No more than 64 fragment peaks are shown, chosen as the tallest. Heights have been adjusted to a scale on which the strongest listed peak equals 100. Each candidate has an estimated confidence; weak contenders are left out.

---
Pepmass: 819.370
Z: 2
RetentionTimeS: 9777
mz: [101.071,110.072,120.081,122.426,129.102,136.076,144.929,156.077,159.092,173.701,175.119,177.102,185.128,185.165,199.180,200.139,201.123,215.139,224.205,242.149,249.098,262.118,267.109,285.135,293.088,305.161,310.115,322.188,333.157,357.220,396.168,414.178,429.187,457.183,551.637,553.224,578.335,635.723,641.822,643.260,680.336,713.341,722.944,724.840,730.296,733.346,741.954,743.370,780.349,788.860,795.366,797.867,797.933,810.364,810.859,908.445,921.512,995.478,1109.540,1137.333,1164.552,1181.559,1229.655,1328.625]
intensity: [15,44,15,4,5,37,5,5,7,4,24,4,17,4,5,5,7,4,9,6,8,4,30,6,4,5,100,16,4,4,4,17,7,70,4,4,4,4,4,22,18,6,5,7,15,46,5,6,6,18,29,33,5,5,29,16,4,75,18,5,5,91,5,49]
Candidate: [Carbamyl]-EHFWSIDQTEFR
Match confidence: 99%
Explained intensity: 68% | Protein's organism: Homo sapiens
Peak labels: y1+ +R at 175.119 | y2+ +F at 322.188 | y5+ +QTE at 680.336 | y6+ +D at 795.366 | y7+ +I at 908.445 | y8+ +S at 995.478 | y9+ +W at 1181.559 | y10+ +F at 1328.625 | y11++ +H at 733.346 | b2+ +[Carbamyl]-EH at 310.115 | b3+ +F at 457.183 | b4+ +W at 643.260 | b5+ +S at 730.296 | y2-NH3+ at 305.161 | a3+ at 429.187 | parent-H2O++ at 810.364 | parent-NH3++ at 810.859 | internal-SI at 201.123 | internal-HF at 285.135 | immonium Q at 101.071 | immonium H at 110.072 | immonium F at 120.081 | immonium W at 159.092

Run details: The sample is from Homo sapiens. The sample: material: cells; strain: 143B.TK- and its rho0 derivative (mixed); method: SILAC labelling, Q Exactive; silac mix: rho0 cells versus parental 143B.TK- cells. Proteins were subjected to digestion with trypsin. Fragmented using HCD.